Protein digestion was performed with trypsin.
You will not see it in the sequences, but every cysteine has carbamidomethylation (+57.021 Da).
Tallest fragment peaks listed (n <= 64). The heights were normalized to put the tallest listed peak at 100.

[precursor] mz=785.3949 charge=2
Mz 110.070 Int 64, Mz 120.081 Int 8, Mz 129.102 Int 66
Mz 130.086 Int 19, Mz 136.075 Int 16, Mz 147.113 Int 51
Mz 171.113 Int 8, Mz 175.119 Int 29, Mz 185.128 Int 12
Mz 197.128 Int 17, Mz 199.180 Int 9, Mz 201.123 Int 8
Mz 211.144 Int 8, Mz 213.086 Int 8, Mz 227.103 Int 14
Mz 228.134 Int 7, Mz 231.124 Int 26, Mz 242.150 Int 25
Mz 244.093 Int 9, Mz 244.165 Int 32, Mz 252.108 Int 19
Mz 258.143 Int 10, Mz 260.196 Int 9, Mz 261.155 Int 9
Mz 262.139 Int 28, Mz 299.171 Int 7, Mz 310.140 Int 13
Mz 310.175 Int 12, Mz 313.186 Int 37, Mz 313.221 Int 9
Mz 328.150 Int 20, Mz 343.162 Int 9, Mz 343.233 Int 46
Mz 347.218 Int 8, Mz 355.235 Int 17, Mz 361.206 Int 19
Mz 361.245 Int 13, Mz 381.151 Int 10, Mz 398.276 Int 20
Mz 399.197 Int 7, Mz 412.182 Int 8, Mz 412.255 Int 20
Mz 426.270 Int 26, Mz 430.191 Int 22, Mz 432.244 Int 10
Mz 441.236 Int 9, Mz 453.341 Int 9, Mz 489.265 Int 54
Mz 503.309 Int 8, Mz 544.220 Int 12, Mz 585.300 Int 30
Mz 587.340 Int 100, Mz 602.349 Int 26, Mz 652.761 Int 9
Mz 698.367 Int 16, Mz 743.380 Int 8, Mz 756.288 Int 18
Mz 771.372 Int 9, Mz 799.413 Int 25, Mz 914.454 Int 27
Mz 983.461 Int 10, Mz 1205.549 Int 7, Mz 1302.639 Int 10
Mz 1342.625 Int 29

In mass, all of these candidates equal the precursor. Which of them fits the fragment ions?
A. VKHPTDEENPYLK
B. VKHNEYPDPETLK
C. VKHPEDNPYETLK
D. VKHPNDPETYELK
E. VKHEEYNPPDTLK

The answer is VKHNEYPDPETLK, option B. The number of matched b and y ions is 4 for A, 9 for B, 5 for C, 4 for D and 5 for E.

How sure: secure
Assigned peaks: 147.113 = y1 | 260.196 = y2 | 361.245 = y3 | 587.340 = y5 | 799.413 = y7 | 1205.549 = y10 | 1342.625 = y11 | 771.372 = b6 | 983.461 = b8 | 129.102 = y1-H2O | 130.086 = y1-NH3 | 343.233 = y3-H2O | 211.144 = b2-NH3 | 347.218 = b3-H2O | 743.380 = a6 | 310.140 = int PDP | 328.150 = int PET | 381.151 = int HNE | 441.236 = int PETL | 110.070 = Imm-H | 136.075 = Imm-Y